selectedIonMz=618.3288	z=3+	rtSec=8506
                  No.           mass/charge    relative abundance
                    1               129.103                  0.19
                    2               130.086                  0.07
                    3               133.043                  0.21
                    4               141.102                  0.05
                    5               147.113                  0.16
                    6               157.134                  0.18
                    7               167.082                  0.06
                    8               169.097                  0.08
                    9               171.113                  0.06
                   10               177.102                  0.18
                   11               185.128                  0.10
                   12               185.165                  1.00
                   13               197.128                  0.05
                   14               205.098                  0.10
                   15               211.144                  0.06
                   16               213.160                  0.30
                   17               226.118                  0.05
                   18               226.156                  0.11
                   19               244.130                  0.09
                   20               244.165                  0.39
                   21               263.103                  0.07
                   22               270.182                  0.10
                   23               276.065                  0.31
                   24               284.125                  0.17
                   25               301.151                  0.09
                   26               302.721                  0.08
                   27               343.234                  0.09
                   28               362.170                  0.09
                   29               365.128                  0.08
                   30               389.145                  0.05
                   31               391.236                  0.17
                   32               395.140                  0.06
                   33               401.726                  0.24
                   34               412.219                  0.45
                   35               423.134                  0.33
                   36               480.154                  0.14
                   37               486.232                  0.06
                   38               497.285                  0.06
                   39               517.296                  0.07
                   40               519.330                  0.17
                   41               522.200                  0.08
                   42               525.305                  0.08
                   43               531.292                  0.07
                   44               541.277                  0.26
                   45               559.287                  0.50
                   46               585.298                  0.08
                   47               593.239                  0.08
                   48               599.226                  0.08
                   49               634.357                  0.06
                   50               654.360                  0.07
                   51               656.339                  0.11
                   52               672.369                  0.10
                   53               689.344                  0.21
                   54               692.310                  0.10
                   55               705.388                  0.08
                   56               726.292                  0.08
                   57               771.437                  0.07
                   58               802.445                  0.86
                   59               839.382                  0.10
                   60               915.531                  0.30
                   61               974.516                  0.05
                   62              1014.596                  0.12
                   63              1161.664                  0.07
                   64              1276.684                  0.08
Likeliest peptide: VLGFC[Carbamidomethyl]DFVLPADKFPK
Match confidence: secure
Runners-up: none in contention
Error: +2.8 ppm; Matched intensity: 78%; Cleavages seen: 13 of 15; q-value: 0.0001; Protein match: Sodium/potassium-transporting ATPase subunit alpha (eat-6, Q27461); Position in protein: 525-540; Species: Caenorhabditis elegans; Observed mass: 1851.965 Da; Stretches of unproven order: V1-L2, F4-C5
Labelled peaks: [(129.103, "y1-H2O"), (130.086, "y1-NH3"), (133.043, "Imm-C(cam)"), (141.102, "internal PA-CO"), (147.113, "y1"), (169.097, "internal PA"), (171.113, "internal LG"), (177.102, "internal GF-CO"), (185.165, "a2"), (205.098, "internal GF"), (211.144, "internal LP"), (213.160, "b2"), (226.156, "y2-H2O"), (244.130, "internal DK"), (244.165, "y2"), (263.103, "internal DF"), (270.182, "b3"), (276.065, "internal C[Carbamidomethyl]D"), (284.125, "internal PAD"), (362.170, "internal DFV"), (365.128, "internal GFC[Carbamidomethyl]"), (391.236, "y3"), (401.726, "y7++"), (412.219, "internal PADK"), (423.134, "internal FC[Carbamidomethyl]D"), (480.154, "internal GFC[Carbamidomethyl]D"), (519.330, "y4"), (522.200, "internal C[Carbamidomethyl]DFV"), (559.287, "internal PADKF"), (634.357, "y5"), (656.339, "internal PADKFP"), (692.310, "b6"), (705.388, "y6"), (802.445, "y7"), (839.382, "b7"), (915.531, "y8"), (1014.596, "y9"), (1161.664, "y10"), (1276.684, "y11")]

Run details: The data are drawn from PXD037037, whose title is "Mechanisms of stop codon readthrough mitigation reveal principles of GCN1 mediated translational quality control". The study's record names Caenorhabditis elegans and Homo sapiens. Proteins were subjected to digestion with trypsin. Precursors were fragmented using HCD; instrument: Q Exactive HF.